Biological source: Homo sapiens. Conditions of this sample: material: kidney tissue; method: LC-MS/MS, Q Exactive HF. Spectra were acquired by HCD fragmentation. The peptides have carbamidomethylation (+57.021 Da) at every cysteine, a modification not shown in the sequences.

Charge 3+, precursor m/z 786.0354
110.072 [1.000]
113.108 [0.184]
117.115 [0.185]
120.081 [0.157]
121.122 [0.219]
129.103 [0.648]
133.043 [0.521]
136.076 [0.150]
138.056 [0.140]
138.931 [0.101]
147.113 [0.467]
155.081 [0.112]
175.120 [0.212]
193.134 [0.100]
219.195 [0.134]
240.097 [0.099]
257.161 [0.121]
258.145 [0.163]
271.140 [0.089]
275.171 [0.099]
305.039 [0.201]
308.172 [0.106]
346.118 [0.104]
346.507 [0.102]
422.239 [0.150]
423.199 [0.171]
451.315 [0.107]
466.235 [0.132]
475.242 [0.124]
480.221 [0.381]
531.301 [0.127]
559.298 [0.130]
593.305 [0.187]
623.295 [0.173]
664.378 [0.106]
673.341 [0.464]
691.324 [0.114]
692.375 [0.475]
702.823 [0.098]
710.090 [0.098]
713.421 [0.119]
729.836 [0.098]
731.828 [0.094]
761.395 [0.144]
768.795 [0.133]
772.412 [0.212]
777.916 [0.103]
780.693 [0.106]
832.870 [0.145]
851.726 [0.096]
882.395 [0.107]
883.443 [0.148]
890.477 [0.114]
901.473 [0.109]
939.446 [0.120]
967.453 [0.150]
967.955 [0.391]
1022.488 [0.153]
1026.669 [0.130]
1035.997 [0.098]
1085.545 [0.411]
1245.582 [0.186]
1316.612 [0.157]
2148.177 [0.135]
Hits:
#1 DGLHGIVSCTACGQQVNHFQK | confident
PTMs: only the fixed ones; Chemical formula: C98H154N32O32S2; Error: -0.2 ppm; Matched intensity: 63%; Backbone bonds with an ion: 15 of 20; From protein: Transcriptional regulator ATRX (ATRX, P46100); Taxon: Homo sapiens
Marked peaks: y1+ (147.113); y2+ (275.171); y3+ (422.239); y4+ (559.298); y5+ (673.341); y6+ (772.412); y9+ (1085.545); y10+ (1245.582); y10++ (623.295); y11+ (1316.612); y14++ (832.870); y15++ (882.395); y17++ (967.453); y18++ (1035.997); b4+ (423.199); b5+ (480.221); b6+ (593.305); b7+ (692.375); b9+ (939.446); y1-H2O+ (129.103); y2-H2O+ (257.161); y7-NH3+ (883.443); b8-H2O+ (761.395); b10-H2O+ (1022.488); a3+ (258.145); a7+ (664.378); internal GLH (308.172); internal CGQ (346.118); H immonium (110.072); F immonium (120.081); C(cam) immonium (133.043)